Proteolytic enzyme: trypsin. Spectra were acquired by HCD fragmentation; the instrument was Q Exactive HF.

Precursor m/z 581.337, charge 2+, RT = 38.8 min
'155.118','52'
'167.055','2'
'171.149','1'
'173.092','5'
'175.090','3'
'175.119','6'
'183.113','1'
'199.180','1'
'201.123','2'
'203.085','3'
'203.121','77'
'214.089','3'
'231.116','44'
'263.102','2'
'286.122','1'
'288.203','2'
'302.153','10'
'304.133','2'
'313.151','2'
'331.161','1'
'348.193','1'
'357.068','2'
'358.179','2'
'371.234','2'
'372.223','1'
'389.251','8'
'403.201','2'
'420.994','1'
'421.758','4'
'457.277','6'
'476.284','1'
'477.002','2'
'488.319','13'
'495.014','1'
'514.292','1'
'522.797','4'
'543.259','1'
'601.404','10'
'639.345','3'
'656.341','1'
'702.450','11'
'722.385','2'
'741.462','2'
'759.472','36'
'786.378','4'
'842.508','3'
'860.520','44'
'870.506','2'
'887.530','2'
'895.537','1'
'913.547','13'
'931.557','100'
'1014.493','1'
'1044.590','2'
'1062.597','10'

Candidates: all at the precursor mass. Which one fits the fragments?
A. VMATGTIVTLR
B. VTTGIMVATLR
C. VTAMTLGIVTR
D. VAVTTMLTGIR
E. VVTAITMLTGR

Answer: A

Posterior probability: 99%
Interpreted peaks:
  931.56 y_9
  203.12 a_2
  231.12 b_2
  860.52 y_8
  759.47 y_7
  488.32 y_4
  913.55 y_9-18
  702.45 y_6
  302.15 b_3
  1062.60 y_10
  601.40 y_5
  389.25 y_3
  457.28 y_9-18^2
  175.12 y_1
  173.09 int AT
  421.76 y_8-18^2
  522.80 y_10-18^2
  842.51 y_8-18
  203.09 int MA
  175.09 int MA-28
  288.20 y_2
  403.20 b_4
  201.12 int VT
  1044.59 y_10-18
  741.46 y_7-18
  304.13 int MAT
  183.11 int VT-18
  543.26 b_6-18
  286.12 int MAT-18
  331.16 int ATGT
  656.34 b_7-18
  372.22 y_3-17